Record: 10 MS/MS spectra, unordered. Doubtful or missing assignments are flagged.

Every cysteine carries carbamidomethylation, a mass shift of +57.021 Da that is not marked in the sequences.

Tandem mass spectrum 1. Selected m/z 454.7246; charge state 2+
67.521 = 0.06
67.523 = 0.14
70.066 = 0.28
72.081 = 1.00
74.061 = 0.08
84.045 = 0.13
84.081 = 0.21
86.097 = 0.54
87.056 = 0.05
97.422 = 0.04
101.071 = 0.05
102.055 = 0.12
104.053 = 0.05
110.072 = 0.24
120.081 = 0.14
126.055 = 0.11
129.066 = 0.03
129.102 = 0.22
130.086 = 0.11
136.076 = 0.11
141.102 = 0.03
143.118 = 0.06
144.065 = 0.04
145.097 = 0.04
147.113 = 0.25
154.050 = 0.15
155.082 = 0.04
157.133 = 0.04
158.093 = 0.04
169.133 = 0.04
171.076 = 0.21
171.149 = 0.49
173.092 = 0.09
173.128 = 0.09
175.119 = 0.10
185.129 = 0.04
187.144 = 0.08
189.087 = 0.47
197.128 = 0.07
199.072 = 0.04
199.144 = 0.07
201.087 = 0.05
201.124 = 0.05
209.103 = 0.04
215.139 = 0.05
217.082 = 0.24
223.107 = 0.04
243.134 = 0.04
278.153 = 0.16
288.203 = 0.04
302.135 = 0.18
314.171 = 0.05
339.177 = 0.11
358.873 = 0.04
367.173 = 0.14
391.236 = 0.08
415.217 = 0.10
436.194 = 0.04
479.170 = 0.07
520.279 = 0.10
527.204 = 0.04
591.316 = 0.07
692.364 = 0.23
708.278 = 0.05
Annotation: {"y1": 147.113, "y2": 278.153, "y3": 391.236, "y4": 520.279, "y5": 591.316, "y6": 692.364, "b2": 217.082, "y1-H2O": 129.102, "y1-NH3": 130.086, "b2-H2O": 199.072, "a2": 189.087, "internal ETA": 302.135, "internal AEL": 314.171, "internal TAEL": 415.217, "imm. T": 74.061, "imm. E-H2O": 84.045, "imm. K-NH3": 84.081, "imm. L/I": 86.097, "imm. E": 102.055, "imm. M": 104.053}
What it could be: {"SETAELMK": 0.99}
Mods: none
Protein match: Pleckstrin homology-like domain family B member 2 (Phldb2, Q8K1N2)
Observed mass: 907.435 Da
Order taken from the database: S1-E2

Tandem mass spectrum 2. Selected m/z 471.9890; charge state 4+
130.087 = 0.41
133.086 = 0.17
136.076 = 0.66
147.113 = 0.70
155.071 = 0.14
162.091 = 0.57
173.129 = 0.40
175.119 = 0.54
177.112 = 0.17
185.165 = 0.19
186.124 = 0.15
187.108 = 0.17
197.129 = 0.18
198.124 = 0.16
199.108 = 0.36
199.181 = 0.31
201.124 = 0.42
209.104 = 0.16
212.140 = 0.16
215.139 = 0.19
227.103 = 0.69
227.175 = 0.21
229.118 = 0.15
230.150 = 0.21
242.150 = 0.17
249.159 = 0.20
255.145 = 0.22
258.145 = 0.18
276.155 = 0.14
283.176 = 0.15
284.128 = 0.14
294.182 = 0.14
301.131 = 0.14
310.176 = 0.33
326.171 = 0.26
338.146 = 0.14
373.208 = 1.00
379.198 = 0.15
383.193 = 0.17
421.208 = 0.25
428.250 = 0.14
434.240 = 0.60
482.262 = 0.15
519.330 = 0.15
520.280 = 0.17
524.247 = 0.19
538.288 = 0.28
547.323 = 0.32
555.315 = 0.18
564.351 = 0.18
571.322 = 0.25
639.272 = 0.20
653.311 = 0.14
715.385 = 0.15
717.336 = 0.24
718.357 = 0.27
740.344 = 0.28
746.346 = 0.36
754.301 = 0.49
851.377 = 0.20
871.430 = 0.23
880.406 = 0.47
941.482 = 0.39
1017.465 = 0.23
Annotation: {"y1": 147.113, "y2": 276.155, "y3": 373.208, "y3 2+": 187.108, "y7": 717.336, "y8": 880.406, "y9": 1017.465, "b2": 230.150, "b5": 555.315, "y1-NH3": 130.087, "y2-H2O": 258.145, "b2-H2O": 212.140, "b3-NH3": 310.176, "b5-NH3": 538.288, "internal PEV": 326.171, "internal EAH": 338.146, "imm. Y": 136.076}
What it could be: {"TKPEVLEAHYGSAEPEK": 0.99}
Mods: none
Observed mass: 1883.927 Da
Order taken from the database: T1-K2, P3-V5, L6-A8, G11-E14

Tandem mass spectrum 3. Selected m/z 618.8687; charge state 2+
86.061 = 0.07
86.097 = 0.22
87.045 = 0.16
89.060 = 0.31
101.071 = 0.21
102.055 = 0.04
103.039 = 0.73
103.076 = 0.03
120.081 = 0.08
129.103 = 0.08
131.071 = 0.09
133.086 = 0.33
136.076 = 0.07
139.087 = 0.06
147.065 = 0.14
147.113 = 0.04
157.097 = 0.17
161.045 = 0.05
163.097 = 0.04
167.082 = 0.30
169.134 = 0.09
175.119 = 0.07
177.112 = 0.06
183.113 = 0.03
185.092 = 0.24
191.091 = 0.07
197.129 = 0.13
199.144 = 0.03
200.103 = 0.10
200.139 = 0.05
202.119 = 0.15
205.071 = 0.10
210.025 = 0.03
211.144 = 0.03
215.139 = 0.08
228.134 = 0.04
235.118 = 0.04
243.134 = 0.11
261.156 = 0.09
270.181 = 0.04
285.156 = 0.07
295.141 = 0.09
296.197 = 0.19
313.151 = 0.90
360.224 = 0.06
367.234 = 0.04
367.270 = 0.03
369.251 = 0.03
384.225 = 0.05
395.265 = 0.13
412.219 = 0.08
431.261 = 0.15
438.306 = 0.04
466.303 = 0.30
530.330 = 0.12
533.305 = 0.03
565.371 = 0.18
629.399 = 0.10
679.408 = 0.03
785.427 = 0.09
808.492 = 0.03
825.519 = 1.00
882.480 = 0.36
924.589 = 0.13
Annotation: {"y1": 147.113, "y8": 825.519, "y9": 924.589, "b2": 185.092, "b3": 313.151, "b4": 412.219, "y1-H2O": 129.103, "y8-NH3": 808.492, "b2-H2O": 167.082, "b3-H2O": 295.141, "a2": 157.097, "a3": 285.156, "a4": 384.225, "internal VPGL": 367.234, "internal LKVP": 438.306, "imm. L/I": 86.097, "imm. Q": 101.071}
What it could be: {"PSQVPGLKVPSK": 0.90}
Mods: none
Protein match: Predicted gene, 38119 (Gm38119, A0A0A6YX29)
Observed mass: 1235.723 Da
Order taken from the database: P1-S2, P5-S11

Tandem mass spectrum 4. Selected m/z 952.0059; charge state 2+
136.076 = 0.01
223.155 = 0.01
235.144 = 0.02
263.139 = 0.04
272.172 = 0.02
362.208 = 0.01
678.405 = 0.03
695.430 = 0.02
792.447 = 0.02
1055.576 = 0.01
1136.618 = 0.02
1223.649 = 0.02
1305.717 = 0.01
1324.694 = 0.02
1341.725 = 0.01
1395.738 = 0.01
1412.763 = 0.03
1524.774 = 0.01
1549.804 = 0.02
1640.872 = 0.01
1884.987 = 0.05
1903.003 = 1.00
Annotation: {"y2": 272.172, "y6": 695.430, "y13": 1341.725, "y14": 1412.763, "y16": 1640.872, "b2": 263.139, "b3": 362.208, "y6-NH3": 678.405, "y7-NH3": 792.447, "y11-NH3": 1136.618, "y12-NH3": 1223.649, "y13-NH3": 1324.694, "y14-NH3": 1395.738, "y15-NH3": 1524.774, "a2": 235.144, "p": 1903.003, "imm. Y": 136.076}
What it could be: {"YVVEATSGSSLNPGLRPR": 0.90}
Mods: none
Protein match: Synaptopodin 2-like protein (Synpo2l, Q8BWB1)
Observed mass: 1901.997 Da
Order taken from the database: Y1-V2, T6-N12, P13-R16, P17-R18

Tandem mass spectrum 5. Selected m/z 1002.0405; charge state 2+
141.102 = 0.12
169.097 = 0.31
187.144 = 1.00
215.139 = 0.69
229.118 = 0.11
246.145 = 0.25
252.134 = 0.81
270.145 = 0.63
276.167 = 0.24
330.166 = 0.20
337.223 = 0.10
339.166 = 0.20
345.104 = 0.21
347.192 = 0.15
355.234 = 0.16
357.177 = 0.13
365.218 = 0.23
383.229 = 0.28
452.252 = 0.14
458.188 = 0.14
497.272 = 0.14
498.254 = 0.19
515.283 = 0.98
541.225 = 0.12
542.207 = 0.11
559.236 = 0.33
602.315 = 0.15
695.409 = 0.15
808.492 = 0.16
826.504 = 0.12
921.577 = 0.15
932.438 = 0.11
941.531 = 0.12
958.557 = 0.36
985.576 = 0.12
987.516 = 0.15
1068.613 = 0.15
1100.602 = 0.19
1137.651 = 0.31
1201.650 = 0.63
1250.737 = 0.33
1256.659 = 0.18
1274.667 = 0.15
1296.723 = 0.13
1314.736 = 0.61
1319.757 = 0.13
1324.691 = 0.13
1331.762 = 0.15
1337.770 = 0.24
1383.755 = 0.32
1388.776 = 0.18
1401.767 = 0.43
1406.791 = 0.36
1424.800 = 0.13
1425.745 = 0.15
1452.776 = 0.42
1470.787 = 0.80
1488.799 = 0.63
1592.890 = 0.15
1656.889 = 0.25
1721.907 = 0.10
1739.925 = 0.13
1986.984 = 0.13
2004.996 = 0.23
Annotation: {"b2": 169.097, "b9": 985.576, "b13": 1401.767, "b14": 1488.799, "b13-H2O": 1383.755, "b14-H2O": 1470.787, "a2": 141.102}
What it could be: {"APKLLIYDASSLESGVPSR": 0.40, "IALGVFDSGRQLQWEKR": 0.05, "LKLEGLRSSSWLQDGSAR": 0.05}
Observed mass: 2002.066 Da

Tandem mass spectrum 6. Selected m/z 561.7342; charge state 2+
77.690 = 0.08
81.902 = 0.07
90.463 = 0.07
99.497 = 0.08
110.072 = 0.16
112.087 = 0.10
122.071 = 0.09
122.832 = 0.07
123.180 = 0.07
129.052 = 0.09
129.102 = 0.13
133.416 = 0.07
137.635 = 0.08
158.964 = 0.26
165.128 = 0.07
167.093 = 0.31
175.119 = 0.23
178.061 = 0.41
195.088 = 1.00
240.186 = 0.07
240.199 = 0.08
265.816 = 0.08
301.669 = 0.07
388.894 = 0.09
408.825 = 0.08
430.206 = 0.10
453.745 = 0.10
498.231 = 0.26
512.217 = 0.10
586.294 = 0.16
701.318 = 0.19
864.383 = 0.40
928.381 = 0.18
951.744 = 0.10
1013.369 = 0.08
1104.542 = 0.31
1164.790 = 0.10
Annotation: {"y1": 175.119, "y8": 928.381, "b2": 195.088, "y4-CH4SO": 430.206, "y6-CH4SO": 586.294, "y7-CH4SO": 701.318, "y8-CH4SO": 864.383, "a2": 167.093, "imm. H": 110.072, "imm. R-NH3": 112.087}
What it could be: {"GHYDGVGM[+15.9949]DR": 0.60}
Observed mass: 1121.454 Da

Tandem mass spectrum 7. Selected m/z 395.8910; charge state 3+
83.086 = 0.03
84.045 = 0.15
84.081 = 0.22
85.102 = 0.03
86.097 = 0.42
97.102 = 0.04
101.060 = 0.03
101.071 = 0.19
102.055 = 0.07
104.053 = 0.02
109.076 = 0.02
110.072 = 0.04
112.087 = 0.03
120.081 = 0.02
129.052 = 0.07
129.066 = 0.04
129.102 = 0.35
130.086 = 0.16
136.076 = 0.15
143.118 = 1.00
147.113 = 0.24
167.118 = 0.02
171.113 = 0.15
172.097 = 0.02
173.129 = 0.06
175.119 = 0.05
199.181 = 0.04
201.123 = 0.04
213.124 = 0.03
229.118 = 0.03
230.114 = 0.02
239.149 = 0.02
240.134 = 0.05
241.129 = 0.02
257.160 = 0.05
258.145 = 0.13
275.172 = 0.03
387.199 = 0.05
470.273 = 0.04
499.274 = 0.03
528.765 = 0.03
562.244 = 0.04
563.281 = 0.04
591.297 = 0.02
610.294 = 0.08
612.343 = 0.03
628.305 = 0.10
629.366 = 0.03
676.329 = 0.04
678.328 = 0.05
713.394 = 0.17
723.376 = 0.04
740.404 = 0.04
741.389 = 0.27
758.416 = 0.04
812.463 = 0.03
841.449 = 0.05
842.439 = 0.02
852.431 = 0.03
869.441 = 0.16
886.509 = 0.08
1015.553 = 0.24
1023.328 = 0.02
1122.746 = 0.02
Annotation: {"y1": 147.113, "y2": 275.172, "y6": 629.366, "y8": 886.509, "y9": 1015.553, "b2": 171.113, "b7": 741.389, "y1-H2O": 129.102, "y1-NH3": 130.086, "y2-H2O": 257.160, "y2-NH3": 258.145, "y9-H2O 2+": 499.274, "b7-H2O": 723.376, "a2": 143.118, "a7": 713.394, "internal VE-CO": 201.123, "internal VE": 229.118, "internal ETR": 387.199, "imm. E-H2O": 84.045, "imm. K-NH3": 84.081, "imm. L/I": 86.097, "imm. Q": 101.071, "imm. E": 102.055, "imm. R-NH3": 112.087}
What it could be: {"AVETRPSGLQK": 0.99}
Mods: none
Protein match: MAP7 domain-containing protein 1 (Map7d1, A2AJI0)
Observed mass: 1184.651 Da
Order taken from the database: A1-V2, T4-R5, P6-S7, G8-L9

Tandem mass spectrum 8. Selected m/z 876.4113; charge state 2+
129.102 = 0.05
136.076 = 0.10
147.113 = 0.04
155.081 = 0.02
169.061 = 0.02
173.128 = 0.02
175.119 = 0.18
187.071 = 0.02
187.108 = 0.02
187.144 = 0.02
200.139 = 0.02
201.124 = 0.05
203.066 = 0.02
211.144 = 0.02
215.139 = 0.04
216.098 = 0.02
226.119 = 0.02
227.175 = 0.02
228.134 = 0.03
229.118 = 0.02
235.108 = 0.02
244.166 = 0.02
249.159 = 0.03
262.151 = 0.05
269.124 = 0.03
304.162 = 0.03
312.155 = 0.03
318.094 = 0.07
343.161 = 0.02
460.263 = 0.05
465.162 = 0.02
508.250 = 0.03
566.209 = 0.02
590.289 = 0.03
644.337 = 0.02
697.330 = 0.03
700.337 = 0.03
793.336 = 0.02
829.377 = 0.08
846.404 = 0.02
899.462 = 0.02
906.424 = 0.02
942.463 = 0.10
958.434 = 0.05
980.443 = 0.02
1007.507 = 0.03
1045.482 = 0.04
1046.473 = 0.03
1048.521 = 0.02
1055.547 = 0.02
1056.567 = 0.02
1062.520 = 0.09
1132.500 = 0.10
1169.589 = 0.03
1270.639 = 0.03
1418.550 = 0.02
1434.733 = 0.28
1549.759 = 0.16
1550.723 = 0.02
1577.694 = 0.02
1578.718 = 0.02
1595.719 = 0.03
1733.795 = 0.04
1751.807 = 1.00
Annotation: {"y1": 175.119, "y2": 304.162, "y3": 460.263, "y6": 846.404, "y10 2+": 644.337, "y11": 1434.733, "y12": 1549.759, "b2": 203.066, "b3": 318.094, "b4": 465.162, "b5": 566.209, "b7": 793.336, "b8": 906.424, "y5-NH3": 700.337, "y6-NH3": 829.377, "y7-NH3": 942.463, "y8-NH3": 1055.547, "y9-NH3": 1169.589, "y10-NH3": 1270.639}
What it could be: {"SDDFTNLLEQERER": 0.99}
Mods: none
Observed mass: 1750.808 Da
Order taken from the database: S1-D2, N6-L7, E9-E11

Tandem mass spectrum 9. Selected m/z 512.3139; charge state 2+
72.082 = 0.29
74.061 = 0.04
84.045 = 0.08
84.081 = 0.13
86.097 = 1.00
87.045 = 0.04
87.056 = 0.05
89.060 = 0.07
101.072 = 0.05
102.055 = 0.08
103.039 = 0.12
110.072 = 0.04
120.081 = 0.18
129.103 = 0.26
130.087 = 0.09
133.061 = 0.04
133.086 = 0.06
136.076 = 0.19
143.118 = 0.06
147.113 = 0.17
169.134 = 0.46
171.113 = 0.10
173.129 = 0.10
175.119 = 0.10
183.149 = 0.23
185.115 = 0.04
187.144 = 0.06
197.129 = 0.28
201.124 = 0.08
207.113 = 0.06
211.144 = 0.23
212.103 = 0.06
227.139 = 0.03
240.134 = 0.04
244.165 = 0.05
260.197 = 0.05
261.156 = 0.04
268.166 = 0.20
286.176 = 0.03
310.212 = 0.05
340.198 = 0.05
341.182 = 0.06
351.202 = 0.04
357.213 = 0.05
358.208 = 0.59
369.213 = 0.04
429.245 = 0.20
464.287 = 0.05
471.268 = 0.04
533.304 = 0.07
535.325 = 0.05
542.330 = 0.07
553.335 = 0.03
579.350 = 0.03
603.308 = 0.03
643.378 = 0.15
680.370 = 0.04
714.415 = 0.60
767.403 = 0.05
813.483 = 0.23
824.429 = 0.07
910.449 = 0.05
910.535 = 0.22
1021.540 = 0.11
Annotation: {"y1": 147.113, "y2": 261.156, "y3": 358.208, "y4": 429.245, "y5": 542.330, "y6": 643.378, "y7": 714.415, "y8": 813.483, "y9": 910.535, "b2": 211.144, "b3": 310.212, "y1-H2O": 129.103, "y1-NH3": 130.087, "y3-H2O": 340.198, "y3-NH3": 341.182, "b5-H2O": 464.287, "a2": 183.149, "internal VA-CO": 143.118, "internal PV-CO": 169.134, "internal VA": 171.113, "internal PV": 197.129, "internal PN": 212.103, "internal PVA": 268.166, "internal ATI": 286.176, "internal ATIA": 357.213, "internal PVAT": 369.213, "internal PVATIA": 553.335, "imm. V": 72.082, "imm. T": 74.061, "imm. K-NH3": 84.081, "imm. L/I": 86.097, "imm. N": 87.056}
What it could be: {"LPVATIAPNK": 0.99}
Mods: none
Observed mass: 1022.613 Da
Order taken from the database: none

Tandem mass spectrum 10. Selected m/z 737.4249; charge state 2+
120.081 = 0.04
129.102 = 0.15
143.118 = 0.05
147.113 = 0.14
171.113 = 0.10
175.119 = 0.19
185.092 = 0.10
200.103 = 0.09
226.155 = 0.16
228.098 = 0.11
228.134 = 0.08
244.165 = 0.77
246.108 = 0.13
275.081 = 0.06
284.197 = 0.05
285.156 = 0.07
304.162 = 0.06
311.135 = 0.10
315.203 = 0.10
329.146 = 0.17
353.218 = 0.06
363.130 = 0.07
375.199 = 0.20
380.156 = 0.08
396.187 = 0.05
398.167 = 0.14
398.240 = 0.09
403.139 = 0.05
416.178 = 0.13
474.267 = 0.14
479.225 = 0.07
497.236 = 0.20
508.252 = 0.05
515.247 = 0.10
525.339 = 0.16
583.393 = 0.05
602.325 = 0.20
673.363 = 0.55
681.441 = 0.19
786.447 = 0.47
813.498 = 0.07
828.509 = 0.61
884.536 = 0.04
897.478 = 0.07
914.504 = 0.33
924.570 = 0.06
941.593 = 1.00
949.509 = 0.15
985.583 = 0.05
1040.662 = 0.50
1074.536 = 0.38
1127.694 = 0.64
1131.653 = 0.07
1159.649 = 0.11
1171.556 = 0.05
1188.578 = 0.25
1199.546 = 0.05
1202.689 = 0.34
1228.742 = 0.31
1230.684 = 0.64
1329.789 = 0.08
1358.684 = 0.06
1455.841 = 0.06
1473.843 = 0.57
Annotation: {"y1": 147.113, "y2": 244.165, "y3": 315.203, "y5": 525.339, "y6": 681.441, "y7": 828.509, "y8": 941.593, "y9": 1040.662, "y10": 1127.694, "y11": 1228.742, "y12": 1329.789, "b3": 246.108, "b9": 949.509, "b11": 1159.649, "b12": 1230.684, "y1-H2O": 129.102, "y2-H2O": 226.155, "y8-NH3": 924.570, "b3-H2O": 228.098, "b4-H2O": 329.146, "b5-H2O": 416.178, "b6-H2O": 515.247, "a11": 1131.653, "a12": 1202.689, "p": 1473.843, "imm. F": 120.081}
What it could be: {"SGTTSVIFRPLAPK": 0.99}
Mods: none
Protein match: Synaptopodin 2-like protein (Synpo2l, Q8BWB1)
Observed mass: 1472.835 Da
Order taken from the database: S1-G2, P10-L11

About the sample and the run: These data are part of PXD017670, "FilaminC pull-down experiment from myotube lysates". The study's record names Homo sapiens and Mus musculus. Pull-down study testing whether FILIP1 and other myotube proteins bind differently to two filamin C (FLNc) fragments. His-tagged FLNc domains 1-3 and domains 18-21 on Ni-NTA beads were used as bait in lysates of differentiated mouse C2 myotubes, with empty beads as control; one gel band per lane was analysed. C2 myotube lysate incubated with Ni-NTA beads carrying His-tagged FLNc d1-3 or d18-21; elution in Laemmli buffer, SDS-PAGE, one band per lane, in-gel tryptic digest; nano-LC (µPAC C18, 1 h gradient) on Q Exactive Plus, HCD. The digesting enzyme was trypsin. Fragment m/z values are singly charged equivalents where a charge could be assigned, and as recorded otherwise.